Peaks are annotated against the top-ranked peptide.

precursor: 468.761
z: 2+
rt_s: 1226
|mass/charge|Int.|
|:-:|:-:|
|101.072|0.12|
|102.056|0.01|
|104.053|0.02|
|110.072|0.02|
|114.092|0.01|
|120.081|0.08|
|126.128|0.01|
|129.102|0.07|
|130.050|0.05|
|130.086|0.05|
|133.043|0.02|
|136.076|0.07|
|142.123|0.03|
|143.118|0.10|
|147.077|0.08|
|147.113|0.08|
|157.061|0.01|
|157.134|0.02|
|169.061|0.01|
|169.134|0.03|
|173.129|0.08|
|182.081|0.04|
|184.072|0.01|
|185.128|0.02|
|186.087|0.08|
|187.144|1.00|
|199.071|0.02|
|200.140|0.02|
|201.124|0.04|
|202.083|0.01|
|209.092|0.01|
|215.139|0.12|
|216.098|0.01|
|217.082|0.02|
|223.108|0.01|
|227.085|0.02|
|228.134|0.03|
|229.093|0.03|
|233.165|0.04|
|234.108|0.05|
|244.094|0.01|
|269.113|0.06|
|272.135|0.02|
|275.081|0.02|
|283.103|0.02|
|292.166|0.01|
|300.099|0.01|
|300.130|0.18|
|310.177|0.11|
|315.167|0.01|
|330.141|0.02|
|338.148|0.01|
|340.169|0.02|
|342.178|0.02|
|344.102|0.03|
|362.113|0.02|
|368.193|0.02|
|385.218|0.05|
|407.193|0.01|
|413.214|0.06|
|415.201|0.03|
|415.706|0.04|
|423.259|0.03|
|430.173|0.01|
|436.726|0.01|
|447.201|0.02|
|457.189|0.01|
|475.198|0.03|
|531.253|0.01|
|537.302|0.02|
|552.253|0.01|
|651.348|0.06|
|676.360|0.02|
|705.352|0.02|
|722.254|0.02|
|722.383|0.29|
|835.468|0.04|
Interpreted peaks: 147.11 is y1 | 310.18 is y2 | 423.26 is y3 | 537.30 is y4 | 651.35 is y5 | 722.38 is y6 | 835.47 is y7 | 215.14 is b2 | 129.10 is y1-H2O | 130.09 is y1-NH3 | 292.17 is y2-H2O | 705.35 is y6-NH3 | 187.14 is a2 | 157.13 is internal LA-CO | 185.13 is internal LA | 186.09 is internal AN | 200.14 is internal NI-CO | 228.13 is internal NI | 229.09 is internal NN | 300.13 is internal ANN | 342.18 is internal NNI | 413.21 is internal LANN | 136.08 is Y immonium
Peptide call: TLANNIYK (very strong, 99%)
PTMs: none
Molecular formula: C42H69N11O13
Explained intensity: 61%

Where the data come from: The digest was prepared with trypsin. Acquired on Q Exactive HF with HCD.